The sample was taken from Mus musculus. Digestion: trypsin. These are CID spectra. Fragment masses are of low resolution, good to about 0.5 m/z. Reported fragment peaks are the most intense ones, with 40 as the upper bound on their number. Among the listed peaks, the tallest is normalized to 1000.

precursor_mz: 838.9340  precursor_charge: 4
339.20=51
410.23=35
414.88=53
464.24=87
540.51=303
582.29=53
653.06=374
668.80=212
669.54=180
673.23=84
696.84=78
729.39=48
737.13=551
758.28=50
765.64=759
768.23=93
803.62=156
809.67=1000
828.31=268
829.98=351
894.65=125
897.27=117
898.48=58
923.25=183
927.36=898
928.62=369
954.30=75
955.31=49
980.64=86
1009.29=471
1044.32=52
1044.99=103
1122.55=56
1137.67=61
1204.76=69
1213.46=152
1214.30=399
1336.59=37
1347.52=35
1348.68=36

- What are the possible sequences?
  (tmt)-QENGAVVPLQAGDGEEGPAPQPHSPPSTK(tmt)
Chance of being right: 0.99

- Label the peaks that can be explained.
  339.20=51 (n/a)
410.23=35 (n/a)
414.88=53 (n/a)
464.24=87 (b7^2+)
540.51=303 (y8^2+)
582.29=53 (n/a)
653.06=374 (y10^2+)
668.80=212 (b11^2+)
669.54=180 (n/a)
673.23=84 (y18^3+)
696.84=78 (y19^3+)
729.39=48 (b5)
737.13=551 (y12^2+)
758.28=50 (y5)
765.64=759 (y13^2+)
768.23=93 (n/a)
803.62=156 (y22-H2O^3+)
809.67=1000 (y22^3+)
828.31=268 (b6)
829.98=351 (y14^2+)
894.65=125 (y15^2+)
897.27=117 (n/a)
898.48=58 (n/a)
923.25=183 (y16^2+)
927.36=898 (b7)
928.62=369 (n/a)
954.30=75 (n/a)
955.31=49 (n/a)
980.64=86 (y17^2+ or b18-H2O^2+)
1009.29=471 (y18^2+)
1044.32=52 (n/a)
1044.99=103 (y19^2+)
1122.55=56 (n/a)
1137.67=61 (n/a)
1204.76=69 (y22-H2O^2+)
1213.46=152 (y22^2+)
1214.30=399 (n/a)
1336.59=37 (b11)
1347.52=35 (n/a)
1348.68=36 (y25^2+)